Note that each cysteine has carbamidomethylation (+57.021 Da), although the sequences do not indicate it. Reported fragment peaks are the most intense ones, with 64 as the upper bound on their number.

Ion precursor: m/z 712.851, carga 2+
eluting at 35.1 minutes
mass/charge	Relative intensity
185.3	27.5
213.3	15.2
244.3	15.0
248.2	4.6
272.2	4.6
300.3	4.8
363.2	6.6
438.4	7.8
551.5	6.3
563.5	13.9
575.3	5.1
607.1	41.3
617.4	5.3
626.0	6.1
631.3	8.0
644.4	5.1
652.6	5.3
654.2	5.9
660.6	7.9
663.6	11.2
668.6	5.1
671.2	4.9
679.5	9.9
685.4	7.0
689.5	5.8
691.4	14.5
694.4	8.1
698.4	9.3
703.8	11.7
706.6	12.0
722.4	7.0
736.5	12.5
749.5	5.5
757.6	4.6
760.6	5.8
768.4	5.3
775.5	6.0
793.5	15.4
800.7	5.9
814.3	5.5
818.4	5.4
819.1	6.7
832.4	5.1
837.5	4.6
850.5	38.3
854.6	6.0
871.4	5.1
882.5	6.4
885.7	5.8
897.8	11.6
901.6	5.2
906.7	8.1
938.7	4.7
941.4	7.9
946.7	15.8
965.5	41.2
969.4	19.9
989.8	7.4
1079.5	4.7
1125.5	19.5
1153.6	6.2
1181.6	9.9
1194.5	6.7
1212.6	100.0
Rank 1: VISCDGGGGALGHPK (99%)
Formula: C59H97N19O20S
Bonds covered: 11 of 14
Protein match: NADH dehydrogenase [ubiquinone] iron-sulfur protein 6, mitochondrial (NDUFS6, A0A6J0TWA4)
Protein positions: 92-106
Organism: Pogona vitticeps
Measured neutral mass: 1423.687 Da
Residues whose order the peaks leave open: G9-A10, G12-H13, P14-K15
What each peak is:
- 1212.6: y13
- 607.1: y13++
- 965.5: y11
- 850.5: y10
- 185.3: a2
- 969.4: b11-H2O
- 1125.5: y12
- 793.5: y9
- 213.3: b2
- 244.3: y2
- 563.5: y12++
- 736.5: y8
- 703.8: precursor-H2O++
- 663.6: y14++
- 679.5: y7
- 1181.6: b13
- 438.4: y4
- 1194.5: y13-H2O
- 363.2: y3-H2O
- 551.5: y5
- 1153.6: a13
- 575.3: b5
- 300.3: b3
- 272.2: a3

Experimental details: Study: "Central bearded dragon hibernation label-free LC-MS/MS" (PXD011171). The biological material was derived from Pogona vitticeps. Digestion: trypsin. Source instrument: Orbitrap Fusion Lumos. Fragments were measured at unit resolution, so match them within 0.5 m/z.